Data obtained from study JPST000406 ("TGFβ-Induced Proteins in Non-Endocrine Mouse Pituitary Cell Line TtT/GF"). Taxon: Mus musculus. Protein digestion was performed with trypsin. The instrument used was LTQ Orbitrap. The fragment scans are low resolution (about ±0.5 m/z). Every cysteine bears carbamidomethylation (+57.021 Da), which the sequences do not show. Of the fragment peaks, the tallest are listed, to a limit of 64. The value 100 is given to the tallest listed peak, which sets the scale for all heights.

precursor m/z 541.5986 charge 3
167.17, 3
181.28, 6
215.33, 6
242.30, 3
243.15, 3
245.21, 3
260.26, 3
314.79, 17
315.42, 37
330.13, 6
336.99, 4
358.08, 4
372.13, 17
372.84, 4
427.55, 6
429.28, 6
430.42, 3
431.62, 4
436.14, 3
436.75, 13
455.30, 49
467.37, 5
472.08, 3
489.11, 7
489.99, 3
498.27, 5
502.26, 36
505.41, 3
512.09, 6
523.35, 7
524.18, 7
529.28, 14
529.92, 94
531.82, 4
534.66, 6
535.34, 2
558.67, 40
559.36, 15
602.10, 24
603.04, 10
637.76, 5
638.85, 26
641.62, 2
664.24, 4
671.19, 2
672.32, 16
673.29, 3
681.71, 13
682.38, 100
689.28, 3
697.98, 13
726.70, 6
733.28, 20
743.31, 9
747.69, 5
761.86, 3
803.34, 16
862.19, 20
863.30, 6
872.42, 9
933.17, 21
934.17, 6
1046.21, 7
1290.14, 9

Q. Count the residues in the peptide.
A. Length: 13 residues.

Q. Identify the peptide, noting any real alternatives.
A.
1. QMSCLMEALEDK[Label:13C(6)]R[Label:13C(6)], 99%

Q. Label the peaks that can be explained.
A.
- 315.42: y2
- 330.13: b3-NH3
- 372.13: y6 2+
- 431.62: b7-H2O 2+
- 436.75: y7 2+
- 455.30: y11 3+
- 489.11: b4-H2O
- 502.26: y8 2+
- 558.67: y9 2+
- 559.36: y4
- 602.10: b5-H2O
- 603.04: b5-H2O isotope
- 638.85: y10 2+
- 672.32: y5
- 673.29: y5 isotope
- 682.38: y11 2+
- 733.28: b6-H2O
- 743.31: y6
- 862.19: b7-H2O
- 863.30: b7-H2O isotope
- 872.42: y7
- 933.17: b8-H2O
- 934.17: b8-H2O isotope